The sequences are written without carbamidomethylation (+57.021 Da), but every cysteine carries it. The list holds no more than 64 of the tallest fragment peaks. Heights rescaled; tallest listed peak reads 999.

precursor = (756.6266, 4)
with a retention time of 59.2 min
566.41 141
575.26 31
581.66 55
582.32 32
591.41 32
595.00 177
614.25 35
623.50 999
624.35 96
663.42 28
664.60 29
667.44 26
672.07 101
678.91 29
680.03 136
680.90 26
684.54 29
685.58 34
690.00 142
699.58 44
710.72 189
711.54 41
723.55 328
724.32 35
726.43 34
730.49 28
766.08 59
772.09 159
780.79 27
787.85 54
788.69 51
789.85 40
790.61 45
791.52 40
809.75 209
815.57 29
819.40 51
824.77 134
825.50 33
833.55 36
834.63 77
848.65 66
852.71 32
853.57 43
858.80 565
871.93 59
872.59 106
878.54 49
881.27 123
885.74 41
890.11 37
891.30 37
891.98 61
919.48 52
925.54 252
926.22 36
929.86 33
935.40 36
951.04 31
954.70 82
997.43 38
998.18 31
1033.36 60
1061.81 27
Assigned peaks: [(566.41, "y14++"), (591.41, "y6"), (595.00, "y15++"), (623.50, "y16++"), (680.03, "y17++"), (690.00, "b12++"), (710.72, "y24+++"), (723.55, "y18++"), (772.09, "y26+++"), (809.75, "y27+++"), (819.40, "y10"), (858.80, "y28+++")]
Peptide call: YSTVFLALDRDPAESIGGPGGTGGGGSGGSKR
How sure: 0.99
Lower-ranked matches: none
Mods: none; Molecular formula: C128H203N39O46; Calculated monoisotopic mass: 3022.4744 Da; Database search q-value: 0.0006; Measured neutral mass: 3022.477 Da; Order taken from the database: Y1-V4, A7-L8, D9-P12, A13-E14, P19-T22, S27-R32

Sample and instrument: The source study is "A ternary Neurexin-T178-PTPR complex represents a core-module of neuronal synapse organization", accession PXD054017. The study's record names Mus musculus and Rattus norvegicus. Sample details: material: brain membrane fraction; treatment: affinity purification with anti-NRX1-3; method: Orbitrap Elite, CID top10. Proteins were subjected to digestion with trypsin. These are CID spectra. Fragments were measured at unit resolution, so match them within 0.5 m/z.